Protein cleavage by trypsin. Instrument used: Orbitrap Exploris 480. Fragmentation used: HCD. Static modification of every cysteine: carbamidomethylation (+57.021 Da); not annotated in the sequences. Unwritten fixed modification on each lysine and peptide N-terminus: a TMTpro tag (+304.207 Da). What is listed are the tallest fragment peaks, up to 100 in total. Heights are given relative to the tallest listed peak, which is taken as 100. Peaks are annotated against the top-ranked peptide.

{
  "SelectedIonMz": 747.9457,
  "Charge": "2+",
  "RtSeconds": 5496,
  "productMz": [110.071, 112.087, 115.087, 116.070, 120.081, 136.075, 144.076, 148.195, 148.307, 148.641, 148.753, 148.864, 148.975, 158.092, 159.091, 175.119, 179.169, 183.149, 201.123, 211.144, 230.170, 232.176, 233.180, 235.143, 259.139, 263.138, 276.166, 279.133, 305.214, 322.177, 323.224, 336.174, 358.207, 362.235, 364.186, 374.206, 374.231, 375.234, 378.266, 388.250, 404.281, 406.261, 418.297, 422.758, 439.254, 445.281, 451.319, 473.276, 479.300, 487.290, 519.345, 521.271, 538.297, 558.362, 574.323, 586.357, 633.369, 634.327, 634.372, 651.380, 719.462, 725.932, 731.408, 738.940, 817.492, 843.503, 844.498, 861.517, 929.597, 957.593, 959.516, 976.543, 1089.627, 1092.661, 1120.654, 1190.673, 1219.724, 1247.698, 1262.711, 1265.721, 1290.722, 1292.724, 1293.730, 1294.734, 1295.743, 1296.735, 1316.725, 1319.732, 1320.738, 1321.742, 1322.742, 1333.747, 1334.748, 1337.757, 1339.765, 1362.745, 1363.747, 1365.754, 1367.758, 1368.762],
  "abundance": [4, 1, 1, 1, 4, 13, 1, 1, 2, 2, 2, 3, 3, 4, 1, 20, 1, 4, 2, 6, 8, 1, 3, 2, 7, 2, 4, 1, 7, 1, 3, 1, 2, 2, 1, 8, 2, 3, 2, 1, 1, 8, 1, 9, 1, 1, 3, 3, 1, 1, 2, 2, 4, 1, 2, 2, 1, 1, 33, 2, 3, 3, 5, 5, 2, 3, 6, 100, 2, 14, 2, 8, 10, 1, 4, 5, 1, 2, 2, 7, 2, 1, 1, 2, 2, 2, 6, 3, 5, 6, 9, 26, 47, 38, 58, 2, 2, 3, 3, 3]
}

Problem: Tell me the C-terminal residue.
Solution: Arginine (R)

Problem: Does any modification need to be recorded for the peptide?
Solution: No, nothing to report.

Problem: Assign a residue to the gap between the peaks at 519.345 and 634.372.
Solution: The interval measures 115.027 and matches aspartate (D), residue mass 115.027.

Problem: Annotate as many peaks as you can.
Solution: immonium R-NH3 112.09, immonium Y 136.08, y(1)-NH3 158.09, y(1) 175.12, internal LP-CO 183.15, internal VT 201.12, internal LP 211.14, internal YV-CO 235.14, y(2)-NH3 259.14, internal YV 263.14, y(2) 276.17, cleaved tag 305.21, y(3)-NH3 358.21, internal YVT 364.19, internal PIY 374.21, y(3) 375.23, a(1) 378.27, b(1) 406.26, internal LDLP 439.25, internal PIYV 473.28, internal LPIY 487.29, b(2) 519.35, y(4)-NH3 521.27, y(4) 538.30, internal PIYVT 574.32, y(5)-H2O 633.37, b(3) 634.37, y(5) 651.38, y(6)-NH3 731.41, precursor-H2O++ 738.94, y(7)-H2O 843.50, y(7) 861.52, a(6) 929.60, b(6) 957.59, y(8)-NH3 959.52, y(8) 976.54, y(9) 1089.63, a(7) 1092.66, b(7) 1120.65, b(8) 1219.72

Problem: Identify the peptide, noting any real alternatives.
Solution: TLDLPIYVTR
Estimated probability: 99%

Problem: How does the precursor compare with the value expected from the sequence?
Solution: The m/z calculates to 747.9462, so the error is -0.7 ppm.